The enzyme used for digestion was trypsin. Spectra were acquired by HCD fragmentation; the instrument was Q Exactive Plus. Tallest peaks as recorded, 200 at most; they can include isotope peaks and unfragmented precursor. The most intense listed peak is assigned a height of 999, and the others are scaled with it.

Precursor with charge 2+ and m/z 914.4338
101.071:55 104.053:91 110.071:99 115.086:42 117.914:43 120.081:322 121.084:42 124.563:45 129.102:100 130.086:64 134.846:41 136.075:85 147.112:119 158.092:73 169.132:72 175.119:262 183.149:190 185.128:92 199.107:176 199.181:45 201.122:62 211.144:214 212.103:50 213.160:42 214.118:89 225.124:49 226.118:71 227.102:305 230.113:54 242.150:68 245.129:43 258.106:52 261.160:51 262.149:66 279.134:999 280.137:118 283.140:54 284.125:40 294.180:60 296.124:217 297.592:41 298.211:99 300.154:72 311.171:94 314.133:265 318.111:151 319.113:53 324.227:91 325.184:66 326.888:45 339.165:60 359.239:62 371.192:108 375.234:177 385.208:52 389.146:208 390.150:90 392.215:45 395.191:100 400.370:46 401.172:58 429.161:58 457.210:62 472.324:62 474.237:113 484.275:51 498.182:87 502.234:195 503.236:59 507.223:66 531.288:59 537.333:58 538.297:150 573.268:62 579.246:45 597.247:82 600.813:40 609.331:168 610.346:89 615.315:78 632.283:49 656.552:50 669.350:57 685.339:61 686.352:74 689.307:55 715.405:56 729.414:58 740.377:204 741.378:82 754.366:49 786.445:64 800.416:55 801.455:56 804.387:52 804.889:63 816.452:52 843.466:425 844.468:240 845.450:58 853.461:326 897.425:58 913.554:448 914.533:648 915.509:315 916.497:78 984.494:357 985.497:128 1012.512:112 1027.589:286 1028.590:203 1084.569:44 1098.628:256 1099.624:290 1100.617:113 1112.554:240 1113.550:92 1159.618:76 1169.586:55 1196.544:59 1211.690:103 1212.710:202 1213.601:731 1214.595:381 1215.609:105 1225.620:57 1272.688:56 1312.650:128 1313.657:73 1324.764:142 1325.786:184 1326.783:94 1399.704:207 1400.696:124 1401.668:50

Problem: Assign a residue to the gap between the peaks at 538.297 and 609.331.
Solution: For a gap of 71.034, the match is alanine (A), with residue mass 71.037.

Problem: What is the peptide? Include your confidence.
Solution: DSPESVTQMLMAYLSR, probability 99%

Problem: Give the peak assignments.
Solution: 101.071 is imm. Q | 104.053 is imm. M | 136.075 is imm. Y | 158.092 is y1-NH3 | 175.119 is y1 | 262.149 is y2 | 296.124 is int SPE-H2O | 314.133 is int SPE | 375.234 is y3 | 429.161 is b4 | 474.237 is int TQML | 498.182 is b5-H2O | 538.297 is y4 | 597.247 is b6-H2O | 609.331 is y5 | 740.377 is y6 | 741.378 is y6+i | 804.387 is y14-H2O^2 | 804.889 is y14-NH3^2 | 853.461 is y7 | 984.494 is y8 | 985.497 is y8+i | 1112.554 is y9 | 1113.550 is y9+i | 1213.601 is y10 | 1214.595 is y10+i | 1215.609 is y10+2i | 1312.650 is y11 | 1313.657 is y11+i | 1399.704 is y12 | 1400.696 is y12+i
Another precursor seems to contribute: MADAIILAIAGGQELLAR, charge 2, m/z 913.52; its peaks: 318.111 is b3 | 359.239 is y3 | 389.146 is b4 | 472.324 is y4 | 502.234 is b5 | 615.315 is b6 | 786.445 is y7 | 843.466 is y8 | 1027.589 is y10 | 1098.628 is y11